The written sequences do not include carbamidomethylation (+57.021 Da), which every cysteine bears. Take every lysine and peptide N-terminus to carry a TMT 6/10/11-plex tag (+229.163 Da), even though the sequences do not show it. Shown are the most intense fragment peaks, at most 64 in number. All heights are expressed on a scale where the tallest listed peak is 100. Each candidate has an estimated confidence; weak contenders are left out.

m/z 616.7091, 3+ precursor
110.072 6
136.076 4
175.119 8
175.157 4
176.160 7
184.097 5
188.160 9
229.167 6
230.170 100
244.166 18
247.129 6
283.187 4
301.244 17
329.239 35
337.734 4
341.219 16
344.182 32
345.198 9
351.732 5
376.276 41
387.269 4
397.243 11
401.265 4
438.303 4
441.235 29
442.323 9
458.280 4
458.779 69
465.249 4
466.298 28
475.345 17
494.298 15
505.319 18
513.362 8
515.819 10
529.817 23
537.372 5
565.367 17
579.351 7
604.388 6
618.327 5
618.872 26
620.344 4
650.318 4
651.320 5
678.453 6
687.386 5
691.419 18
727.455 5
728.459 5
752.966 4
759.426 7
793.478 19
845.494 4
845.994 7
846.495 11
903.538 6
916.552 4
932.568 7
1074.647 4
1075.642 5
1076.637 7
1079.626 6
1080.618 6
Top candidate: DKVDAAVSEVK 99%
Modified residues: only the fixed ones | Formula: C73[13C]12H145N16[15N]3O25 | Theoretical neutral mass: 1847.0973 Da | Precursor mass error: +4.4 ppm | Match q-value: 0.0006 | Taxon: Mus musculus | Precursor neutral mass: 1847.105 Da | Stretches of unproven order: none
Peaks accounted for: 230.170 intact tag, 458.779 b4 2+, 376.276 y1, 529.817 b6 2+, 691.419 y4, 475.345 y2, 494.298 b5 2+, 345.198 b1, 932.568 y7, 579.351 b7 2+, 604.388 y3, 687.386 b9 2+, 351.732 b2 2+, 916.552 b4, 401.265 b3 2+

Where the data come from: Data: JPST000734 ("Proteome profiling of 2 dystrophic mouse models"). The sample under study is from Mus musculus. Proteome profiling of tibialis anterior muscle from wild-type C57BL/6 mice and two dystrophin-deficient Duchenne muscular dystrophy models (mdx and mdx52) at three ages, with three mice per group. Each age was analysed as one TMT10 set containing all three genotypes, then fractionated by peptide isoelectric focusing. Conditions of this sample: strain: C57BL/6 background; material: tibialis anterior muscle; health: mixed: healthy and Duchenne muscular dystrophy models; multiplexed genotypes: wild type, mdx, mdx52 (3 mice each); fraction: IEF fraction 48. Enzymatic digestion was performed using trypsin. Which instrument and fragmentation? Q Exactive and HCD.